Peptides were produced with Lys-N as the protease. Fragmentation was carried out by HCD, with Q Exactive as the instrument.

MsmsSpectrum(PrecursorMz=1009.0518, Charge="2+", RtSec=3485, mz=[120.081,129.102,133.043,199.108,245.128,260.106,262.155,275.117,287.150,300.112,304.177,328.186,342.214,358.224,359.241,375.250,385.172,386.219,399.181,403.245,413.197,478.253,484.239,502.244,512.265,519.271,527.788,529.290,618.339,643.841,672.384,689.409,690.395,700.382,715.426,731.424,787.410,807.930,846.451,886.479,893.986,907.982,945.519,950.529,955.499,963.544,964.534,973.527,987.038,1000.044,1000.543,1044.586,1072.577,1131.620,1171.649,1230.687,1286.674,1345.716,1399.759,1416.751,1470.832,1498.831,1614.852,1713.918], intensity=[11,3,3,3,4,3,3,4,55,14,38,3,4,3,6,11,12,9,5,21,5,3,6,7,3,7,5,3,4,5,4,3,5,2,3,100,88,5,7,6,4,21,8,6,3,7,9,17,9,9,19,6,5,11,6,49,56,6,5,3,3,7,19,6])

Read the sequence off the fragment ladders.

Since the precursor at m/z 1009.0518 has charge 2+, its neutral mass is 2016.089 Da.

Series: y; read from: C-terminus; start: water plus a proton (19.018):
y ion 359.241: +340.223 = residues not identified by this step
y ion 519.271: +160.030 = C(+57.02)
y ion 618.339: +99.068 = V
y ion 731.424: +113.085 = L/I
y ion 846.451: +115.027 = D
y ion 945.519: +99.068 = V
y ion 1044.586: +99.067 = V
y ion 1131.620: +87.034 = S
y ion 1230.687: +99.067 = V
y ion 1345.716: +115.029 = D
y ion 1416.751: +71.035 = A
y ion 1614.852: +198.101 = perhaps P + T (order unknown)
y ion 1713.918: +99.066 = V
Step from the last y ion to MH+: 303.18 = perhaps F + R (order unknown)

b series, reading in from the N-terminus, initial value a proton (1.007):
b2 304.177: +303.170 = perhaps F + R (order unknown)
b3 403.245: +99.068 = V
b ion 672.384: +269.139 = residues not identified by this step
b ion 787.410: +115.026 = D
b ion 886.479: +99.069 = V
b ion 1072.577: +186.098 = perhaps W, or S + V (order unknown)
b ion 1171.649: +99.072 = V
b ion 1286.674: +115.025 = D
b ion 1399.759: +113.085 = L/I
b ion 1498.831: +99.072 = V

Result: [gap 303.170]V[gap 198.101]ADVSVVDLVC(cam)[gap 340.223], incomplete where a mass is shown. I and L are not distinguished.

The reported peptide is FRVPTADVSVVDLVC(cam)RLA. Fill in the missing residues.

303.170: FR, 303.170 by calculation
198.101: PT, 198.100 by calculation
340.223: RLA, 340.222 by calculation
Whole peptide: calculated 2016.083 Da, measured 2016.089.

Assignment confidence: 99%
Peak assignments: 359.241 y3, 519.271 y4, 618.339 y5, 731.424 y6, 846.451 y7, 945.519 y8, 1044.586 y9, 1131.620 y10, 1230.687 y11, 1345.716 y12, 1416.751 y13, 1614.852 y15, 807.930 y15++, 1713.918 y16, 304.177 b2, 403.245 b3, 672.384 b6, 787.410 b7, 886.479 b8, 1072.577 b10, 1171.649 b11, 1286.674 b12, 643.841 b12++, 1399.759 b13, 700.382 b13++, 1498.831 b14, 907.982 b16++, 964.534 b17++, 342.214 y3-NH3, 502.244 y4-NH3, 287.150 b2-NH3, 386.219 b3-NH3, 955.499 b9-H2O, 478.253 b9-H2O++, 527.788 b10-H2O++, 375.250 a3, 1470.832 a14, 1000.044 parent-H2O++, 1000.543 parent-NH3++, 199.108 internal PT, 260.106 internal VC(cam), 328.186 internal VDL, 385.172 internal PTAD, 484.239 internal PTADV, 529.290 internal LVC(cam)R, 120.081 imm F, 133.043 imm C(cam)